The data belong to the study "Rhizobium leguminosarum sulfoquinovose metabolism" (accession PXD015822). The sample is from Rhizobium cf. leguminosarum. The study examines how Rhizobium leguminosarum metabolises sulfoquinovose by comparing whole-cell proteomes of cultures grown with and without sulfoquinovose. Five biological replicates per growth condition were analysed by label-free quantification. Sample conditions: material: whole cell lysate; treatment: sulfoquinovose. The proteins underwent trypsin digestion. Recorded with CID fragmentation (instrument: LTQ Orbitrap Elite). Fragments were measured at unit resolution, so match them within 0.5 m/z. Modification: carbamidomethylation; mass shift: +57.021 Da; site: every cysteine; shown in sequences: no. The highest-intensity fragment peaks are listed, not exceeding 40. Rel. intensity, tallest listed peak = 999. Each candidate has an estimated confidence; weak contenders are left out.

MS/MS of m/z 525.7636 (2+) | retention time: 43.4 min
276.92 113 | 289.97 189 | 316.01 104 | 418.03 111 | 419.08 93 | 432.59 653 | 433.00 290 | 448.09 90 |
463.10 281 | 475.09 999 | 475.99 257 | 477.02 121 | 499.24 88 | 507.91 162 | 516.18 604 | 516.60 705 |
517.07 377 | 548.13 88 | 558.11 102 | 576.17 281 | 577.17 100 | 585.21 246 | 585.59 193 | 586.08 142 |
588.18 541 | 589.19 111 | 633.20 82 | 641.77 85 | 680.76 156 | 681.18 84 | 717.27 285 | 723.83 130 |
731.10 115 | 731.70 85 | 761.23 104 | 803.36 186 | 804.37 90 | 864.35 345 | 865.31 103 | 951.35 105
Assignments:
- y2 +DR, 289.97
- y3 +Q, 418.03
- y4 +G, 475.09
- y5 +I, 588.18
- y6 +E, 717.27
- y7 +F, 864.35
- y7(2+), 432.59
- y8 +S, 951.35
- b4, 463.10
- b5 +I, 576.17
- b6 +G, 633.20
- b7 +Q, 761.23
- b3-H2O, 316.01
- b5-H2O, 558.11
- precursor-H2O(2+), 516.60
- y4 iso1, 475.99
- b5 iso1, 577.17
- y5 iso1, 589.19
- y7 iso1, 865.31
Best match: VSFEIGQDR (confidence 99%)
Monoisotopic mass: 1049.5142 Da
Bond coverage: 7 of 8
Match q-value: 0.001
Observed mass: 1049.513 Da
Order taken from the database: D8-R9